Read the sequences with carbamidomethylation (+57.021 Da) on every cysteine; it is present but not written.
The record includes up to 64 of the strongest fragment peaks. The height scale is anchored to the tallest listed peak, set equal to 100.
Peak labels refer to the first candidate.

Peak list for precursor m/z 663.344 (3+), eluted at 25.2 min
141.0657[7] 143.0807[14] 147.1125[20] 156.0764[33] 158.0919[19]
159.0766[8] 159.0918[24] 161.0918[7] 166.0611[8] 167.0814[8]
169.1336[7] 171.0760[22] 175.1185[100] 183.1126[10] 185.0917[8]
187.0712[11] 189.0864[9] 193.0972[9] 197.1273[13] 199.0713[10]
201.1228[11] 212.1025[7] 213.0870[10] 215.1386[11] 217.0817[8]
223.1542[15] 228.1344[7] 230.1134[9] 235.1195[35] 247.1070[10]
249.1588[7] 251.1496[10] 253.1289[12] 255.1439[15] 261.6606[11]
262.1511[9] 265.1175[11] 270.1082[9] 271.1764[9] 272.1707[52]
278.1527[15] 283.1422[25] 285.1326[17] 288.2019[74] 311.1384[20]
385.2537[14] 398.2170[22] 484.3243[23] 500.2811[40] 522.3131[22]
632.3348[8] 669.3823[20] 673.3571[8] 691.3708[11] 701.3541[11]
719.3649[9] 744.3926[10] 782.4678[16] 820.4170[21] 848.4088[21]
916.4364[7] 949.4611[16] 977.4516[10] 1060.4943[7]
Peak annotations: 175.1185 = y1; 272.1707 = y2; 385.2537 = y3; 522.3131 = y4; 261.6606 = y4²⁺; 669.3823 = y5; 782.4678 = y6; 632.3348 = b6; 719.3649 = b7; 848.4088 = b8; 977.4516 = b9; 158.0919 = y1-NH3; 255.1439 = y2-NH3; 701.3541 = b7-H2O; 1060.4943 = b10-H2O; 691.3708 = a7; 820.4170 = a8; 949.4611 = a9; 398.2170 = internal LFH
First choice: RLSSTSSEETQLFHIPR (confident)
Monoisotopic mass: 1987.0123 Da; Bonds covered: 10 of 16; Protein match: Prominin-2 (PROM2, Q8N271)

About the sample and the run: The material is from Homo sapiens. Sample conditions: material: urinary exosomes. The digesting enzyme was trypsin. Spectra were acquired by HCD fragmentation.